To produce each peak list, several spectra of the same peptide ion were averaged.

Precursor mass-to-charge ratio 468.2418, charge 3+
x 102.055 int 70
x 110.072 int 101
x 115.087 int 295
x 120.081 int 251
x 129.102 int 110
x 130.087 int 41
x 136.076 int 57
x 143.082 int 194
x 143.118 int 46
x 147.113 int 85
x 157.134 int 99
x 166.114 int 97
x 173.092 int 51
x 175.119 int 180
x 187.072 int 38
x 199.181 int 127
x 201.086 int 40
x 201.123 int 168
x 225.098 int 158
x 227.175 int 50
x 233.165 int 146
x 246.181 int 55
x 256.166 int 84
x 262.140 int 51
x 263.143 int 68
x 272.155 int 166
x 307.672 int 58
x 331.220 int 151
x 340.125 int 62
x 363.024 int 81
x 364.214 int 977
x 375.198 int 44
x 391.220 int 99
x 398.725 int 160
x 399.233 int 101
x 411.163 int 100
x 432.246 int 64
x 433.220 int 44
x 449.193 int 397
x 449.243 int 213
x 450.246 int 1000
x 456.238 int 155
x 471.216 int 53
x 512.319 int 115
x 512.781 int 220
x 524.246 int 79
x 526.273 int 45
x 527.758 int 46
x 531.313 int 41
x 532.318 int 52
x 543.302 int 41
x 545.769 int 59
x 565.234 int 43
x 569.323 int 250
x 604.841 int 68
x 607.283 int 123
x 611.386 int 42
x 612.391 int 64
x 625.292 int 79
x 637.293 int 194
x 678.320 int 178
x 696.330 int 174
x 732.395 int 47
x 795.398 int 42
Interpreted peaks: 175.12 (y1), 331.22 (y2), 166.11 (y2++), 543.30 (y4), 272.16 (y4++), 307.67 (y5++), 364.21 (y6++), 143.08 (b2), 256.17 (b3), 526.27 (y4-NH3), 115.09 (a2)
Top hit: AALI[+31.9898]DC[+57.0215]LAPDRR [99%]
PTMs: dioxidation on I4 and carbamidomethylation on C6; Elemental formula: C57H99N19O20S; Calculated monoisotopic mass: 1401.7034 Da; From protein: Outer membrane protein A (ompA, P0A910); Protein positions: 318-329

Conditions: Sample origin: Escherichia coli. The spectra were recorded with HCD fragmentation.